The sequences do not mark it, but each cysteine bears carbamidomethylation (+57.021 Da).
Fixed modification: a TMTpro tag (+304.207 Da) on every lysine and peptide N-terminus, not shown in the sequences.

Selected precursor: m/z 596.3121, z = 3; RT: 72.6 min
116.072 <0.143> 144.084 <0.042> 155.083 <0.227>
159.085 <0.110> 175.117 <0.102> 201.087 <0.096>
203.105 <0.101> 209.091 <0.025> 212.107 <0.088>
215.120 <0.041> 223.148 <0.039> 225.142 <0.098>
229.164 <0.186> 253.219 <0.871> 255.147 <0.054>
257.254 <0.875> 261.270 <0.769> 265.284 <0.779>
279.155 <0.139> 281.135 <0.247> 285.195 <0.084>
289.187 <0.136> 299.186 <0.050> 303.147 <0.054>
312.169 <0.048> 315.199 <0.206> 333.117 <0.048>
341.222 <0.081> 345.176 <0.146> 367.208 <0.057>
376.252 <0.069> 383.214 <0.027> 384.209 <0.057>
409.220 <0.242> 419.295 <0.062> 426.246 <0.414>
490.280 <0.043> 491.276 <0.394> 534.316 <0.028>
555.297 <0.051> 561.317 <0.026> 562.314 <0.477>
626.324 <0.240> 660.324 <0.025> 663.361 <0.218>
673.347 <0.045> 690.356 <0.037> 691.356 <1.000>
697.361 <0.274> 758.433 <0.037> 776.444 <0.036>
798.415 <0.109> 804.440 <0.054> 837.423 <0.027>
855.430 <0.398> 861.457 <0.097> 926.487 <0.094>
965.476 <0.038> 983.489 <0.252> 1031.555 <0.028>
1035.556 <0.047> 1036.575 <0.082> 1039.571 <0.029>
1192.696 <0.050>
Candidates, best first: {"ADAELGAGTAAEPGPR": 0.99}
Modifications: only the fixed ones
Chemical formula: C69[13C]7H124N20[15N]2O27
Mass error: -2.1 ppm
Explained intensity: 45%
Cleavages seen: 13 of 15
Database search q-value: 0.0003
Protein's organism: Cricetulus griseus
Precursor neutral mass: 1785.914 Da
Order not shown by the fragments: P13-P15
Ion assignments:
116.072 <0.143>[none] 144.084 <0.042>[none] 155.083 <0.227>[int(PG)]
159.085 <0.110>[none] 175.117 <0.102>[y1] 201.087 <0.096>[int(AE)]
203.105 <0.101>[none] 209.091 <0.025>[none] 212.107 <0.088>[none]
215.120 <0.041>[none] 223.148 <0.039>[none] 225.142 <0.098>[none]
229.164 <0.186>[none] 253.219 <0.871>[none] 255.147 <0.054>[y2-NH3]
257.254 <0.875>[none] 261.270 <0.769>[none] 265.284 <0.779>[none]
279.155 <0.139>[none] 281.135 <0.247>[none] 285.195 <0.084>[none]
289.187 <0.136>[none] 299.186 <0.050>[none] 303.147 <0.054>[none]
312.169 <0.048>[y3-NH3] 315.199 <0.206>[none] 333.117 <0.048>[none]
341.222 <0.081>[none] 345.176 <0.146>[none] 367.208 <0.057>[none]
376.252 <0.069>[b1] 383.214 <0.027>[none] 384.209 <0.057>[none]
409.220 <0.242>[y4-NH3] 419.295 <0.062>[none] 426.246 <0.414>[y4]
490.280 <0.043>[none] 491.276 <0.394>[b2] 534.316 <0.028>[a3]
555.297 <0.051>[y5] 561.317 <0.026>[none] 562.314 <0.477>[b3]
626.324 <0.240>[y6] 660.324 <0.025>[none] 663.361 <0.218>[a4]
673.347 <0.045>[b4-H2O] 690.356 <0.037>[none] 691.356 <1.000>[b4]
697.361 <0.274>[y7] 758.433 <0.037>[none] 776.444 <0.036>[a5]
798.415 <0.109>[y8] 804.440 <0.054>[b5] 837.423 <0.027>[y9-H2O]
855.430 <0.398>[y9] 861.457 <0.097>[b6] 926.487 <0.094>[none]
965.476 <0.038>[y11-H2O] 983.489 <0.252>[y11] 1031.555 <0.028>[none]
1035.556 <0.047>[none] 1036.575 <0.082>[none] 1039.571 <0.029>[none]
1192.696 <0.050>[none]

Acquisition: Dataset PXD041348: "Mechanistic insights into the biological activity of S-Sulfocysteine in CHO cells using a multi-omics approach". Taxon: Cricetulus griseus. Sample conditions: run type: fraction series; strain: CHO-K1 GS; material: cells; extract: tryptic peptides, high pH reversed-phase fraction; fraction: fraction 1. Protein digestion was performed with trypsin. Acquired on timsTOF Pro.